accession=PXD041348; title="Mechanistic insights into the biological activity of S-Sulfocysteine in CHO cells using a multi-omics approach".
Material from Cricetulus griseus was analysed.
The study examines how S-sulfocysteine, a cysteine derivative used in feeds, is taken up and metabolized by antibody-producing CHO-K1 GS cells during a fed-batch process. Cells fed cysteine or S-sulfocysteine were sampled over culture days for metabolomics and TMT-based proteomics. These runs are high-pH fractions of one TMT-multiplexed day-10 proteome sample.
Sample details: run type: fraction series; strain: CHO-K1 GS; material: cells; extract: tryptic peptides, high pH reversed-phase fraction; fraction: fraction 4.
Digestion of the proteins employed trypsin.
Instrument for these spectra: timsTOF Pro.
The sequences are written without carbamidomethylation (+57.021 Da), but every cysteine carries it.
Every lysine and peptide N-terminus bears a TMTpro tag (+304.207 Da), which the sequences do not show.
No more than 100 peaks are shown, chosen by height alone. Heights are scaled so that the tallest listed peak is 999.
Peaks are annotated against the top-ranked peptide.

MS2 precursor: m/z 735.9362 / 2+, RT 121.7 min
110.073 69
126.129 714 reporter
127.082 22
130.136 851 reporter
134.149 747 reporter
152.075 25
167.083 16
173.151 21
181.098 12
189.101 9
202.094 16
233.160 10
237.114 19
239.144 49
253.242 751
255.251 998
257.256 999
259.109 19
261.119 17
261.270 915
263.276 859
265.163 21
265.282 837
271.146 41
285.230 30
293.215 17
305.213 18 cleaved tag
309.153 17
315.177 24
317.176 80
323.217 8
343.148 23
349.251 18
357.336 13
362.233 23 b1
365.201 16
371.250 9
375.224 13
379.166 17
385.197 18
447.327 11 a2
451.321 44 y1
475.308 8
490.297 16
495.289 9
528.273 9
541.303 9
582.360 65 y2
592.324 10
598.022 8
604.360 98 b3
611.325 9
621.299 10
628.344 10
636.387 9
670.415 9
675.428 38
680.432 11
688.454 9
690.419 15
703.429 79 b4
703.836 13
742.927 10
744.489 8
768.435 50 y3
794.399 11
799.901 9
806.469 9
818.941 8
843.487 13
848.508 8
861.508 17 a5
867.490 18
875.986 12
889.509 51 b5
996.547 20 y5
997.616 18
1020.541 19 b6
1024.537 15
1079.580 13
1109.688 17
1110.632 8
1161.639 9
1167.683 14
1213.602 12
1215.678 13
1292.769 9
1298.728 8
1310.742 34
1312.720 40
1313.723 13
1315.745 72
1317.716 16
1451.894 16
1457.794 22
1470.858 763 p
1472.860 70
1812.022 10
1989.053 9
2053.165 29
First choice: GLEVWMK
Posterior probability: 0.90
Calculated monoisotopic mass: 1469.8562 Da | Precursor mass error: +1.2 ppm | Share of listed intensity explained: 34% | Cleavages seen: 6 of 6 | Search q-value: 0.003